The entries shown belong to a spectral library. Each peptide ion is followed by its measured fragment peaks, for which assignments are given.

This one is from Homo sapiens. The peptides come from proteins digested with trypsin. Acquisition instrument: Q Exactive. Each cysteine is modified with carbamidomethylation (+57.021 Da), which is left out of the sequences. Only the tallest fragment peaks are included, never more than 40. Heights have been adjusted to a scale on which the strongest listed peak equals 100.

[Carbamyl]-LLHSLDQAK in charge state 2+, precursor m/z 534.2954
129.10 7 a1
136.08 6
157.10 4 b1
200.10 11 int(QA)
201.09 5
212.10 9
235.14 6
244.16 4
251.15 4 int(LH)
280.17 4
325.19 15
329.18 7 y3-NH3
334.18 4
342.13 8
346.21 4 y3
364.23 3
385.22 4
390.70 14 y7-H2O++
399.71 37 y7++
407.24 5 b3
453.21 6 int(HSLD)
456.25 9 y8++
461.24 8 y4
481.28 6
494.27 3 b4
498.30 5
512.79 5
526.30 13
542.29 11
561.30 5
577.33 8
581.27 7
600.37 7
652.31 9
661.35 100 y6
708.37 13
720.37 11
722.38 8 b6
737.39 17
798.41 71 y7
Certainty: 85%